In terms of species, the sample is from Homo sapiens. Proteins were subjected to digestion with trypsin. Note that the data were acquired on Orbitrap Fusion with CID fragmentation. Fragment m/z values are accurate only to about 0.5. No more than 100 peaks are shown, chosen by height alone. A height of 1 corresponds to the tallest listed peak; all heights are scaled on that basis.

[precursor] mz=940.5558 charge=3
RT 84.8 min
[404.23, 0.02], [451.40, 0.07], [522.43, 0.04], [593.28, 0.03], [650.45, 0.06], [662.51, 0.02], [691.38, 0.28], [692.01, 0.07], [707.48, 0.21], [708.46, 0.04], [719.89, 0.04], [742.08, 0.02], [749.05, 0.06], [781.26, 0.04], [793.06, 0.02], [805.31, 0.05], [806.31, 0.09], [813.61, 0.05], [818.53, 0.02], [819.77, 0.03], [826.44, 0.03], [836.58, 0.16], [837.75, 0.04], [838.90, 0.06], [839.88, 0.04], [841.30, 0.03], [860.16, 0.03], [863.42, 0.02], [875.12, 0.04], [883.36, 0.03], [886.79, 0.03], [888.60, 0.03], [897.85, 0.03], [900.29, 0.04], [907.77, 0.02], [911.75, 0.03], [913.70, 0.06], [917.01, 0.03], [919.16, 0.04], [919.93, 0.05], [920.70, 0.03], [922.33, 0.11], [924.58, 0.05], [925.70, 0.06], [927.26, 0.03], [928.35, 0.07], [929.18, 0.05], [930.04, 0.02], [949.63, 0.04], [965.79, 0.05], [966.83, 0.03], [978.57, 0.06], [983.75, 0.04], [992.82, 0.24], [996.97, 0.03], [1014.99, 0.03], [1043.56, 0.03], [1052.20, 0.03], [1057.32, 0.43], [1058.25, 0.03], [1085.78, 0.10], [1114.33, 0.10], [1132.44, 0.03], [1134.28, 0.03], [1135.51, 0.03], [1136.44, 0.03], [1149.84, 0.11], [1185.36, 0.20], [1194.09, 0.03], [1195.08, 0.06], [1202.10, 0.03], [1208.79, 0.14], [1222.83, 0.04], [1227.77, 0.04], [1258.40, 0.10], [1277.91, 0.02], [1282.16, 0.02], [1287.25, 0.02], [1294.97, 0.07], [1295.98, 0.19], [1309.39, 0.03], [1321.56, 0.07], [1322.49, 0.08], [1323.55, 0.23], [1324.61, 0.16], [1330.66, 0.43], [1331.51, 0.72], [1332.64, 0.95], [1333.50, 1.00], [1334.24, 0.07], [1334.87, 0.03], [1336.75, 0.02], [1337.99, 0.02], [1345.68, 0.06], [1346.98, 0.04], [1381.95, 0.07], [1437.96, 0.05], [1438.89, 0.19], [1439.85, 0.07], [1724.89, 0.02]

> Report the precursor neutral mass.
Computed: 2818.646 Da. Method: (m/z − 1.00728) × 3.

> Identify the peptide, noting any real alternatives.
(tmtpro)-VK(tmtpro)ETQEDK(tmtpro)LEGGAAK(tmtpro)
Est. probability: 99%

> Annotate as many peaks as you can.
451.40 [y1+] | 522.43 [y2+] | 650.45 [y4+] | 707.48 [y5+] | 949.63 [y7+] | 1381.95 [y8+] | 691.38 [y8++] | 749.05 [y9++] | 813.61 [y10++] | 1208.79 [y14++] | 806.31 [y14+++] | 404.23 [b1+] | 965.79 [b3+] | 1438.89 [b7+] | 1057.32 [b10++] | 1085.78 [b11++] | 1114.33 [b12++] | 1149.84 [b13++] | 1185.36 [b14++] | 836.58 [y6+ or b2+] | 992.82 [b9++ or y13++] | 708.46 [y5+ 13C] | 966.83 [b3+ 13C] | 1439.85 [b7+ 13C]

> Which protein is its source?
Band 4.1-like protein 2 (EPB41L2, O43491), residues 177 to 191.

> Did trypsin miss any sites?
The chain stayed uncut after K2 and K8, which makes 2.